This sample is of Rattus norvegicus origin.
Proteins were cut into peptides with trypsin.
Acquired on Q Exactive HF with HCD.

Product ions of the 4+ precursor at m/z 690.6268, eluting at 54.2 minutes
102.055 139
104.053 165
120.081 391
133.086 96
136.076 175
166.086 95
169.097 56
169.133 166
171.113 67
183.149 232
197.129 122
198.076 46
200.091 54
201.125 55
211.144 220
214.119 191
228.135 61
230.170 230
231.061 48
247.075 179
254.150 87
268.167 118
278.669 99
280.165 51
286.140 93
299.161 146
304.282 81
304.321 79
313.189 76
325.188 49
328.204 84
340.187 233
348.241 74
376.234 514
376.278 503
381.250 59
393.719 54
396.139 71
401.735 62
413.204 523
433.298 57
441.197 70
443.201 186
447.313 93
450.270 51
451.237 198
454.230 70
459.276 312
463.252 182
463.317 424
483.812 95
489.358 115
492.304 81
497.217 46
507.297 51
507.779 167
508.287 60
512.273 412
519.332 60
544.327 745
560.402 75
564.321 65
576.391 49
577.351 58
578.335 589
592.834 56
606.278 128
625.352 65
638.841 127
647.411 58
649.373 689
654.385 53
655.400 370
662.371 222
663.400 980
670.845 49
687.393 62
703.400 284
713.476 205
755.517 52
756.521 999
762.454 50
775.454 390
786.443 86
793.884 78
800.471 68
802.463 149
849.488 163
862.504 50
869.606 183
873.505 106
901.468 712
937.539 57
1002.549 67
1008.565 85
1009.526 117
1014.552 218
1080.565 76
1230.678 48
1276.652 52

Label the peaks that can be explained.
376.278 y1 +K(tmt); 463.317 y2 +S; 578.335 y3 +N(deam); 649.373 y4 +A; 325.188 y4++; 762.454 y5 +I; 849.488 y6 +S; 1009.526 y7 +C(cam); 1080.565 y8 +A; 638.841 y10++ +PV; 459.276 b3 +(tmt)-SAA; 655.400 b5 +PV; 786.443 b6 +M; 901.468 b7 +D; 1014.552 b8 +L; 268.167 int. APV; 286.140 int. GLD; 104.053 imm M; 230.170 tag ion

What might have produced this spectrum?
(tmt)-SAAPVMDLLGLDAPVAC(cam)SIAN(deam)SK(tmt)
Assignment confidence: 99%

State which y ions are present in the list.
y1, y2, y3, y4, y5, y6, y7, y8 and y10.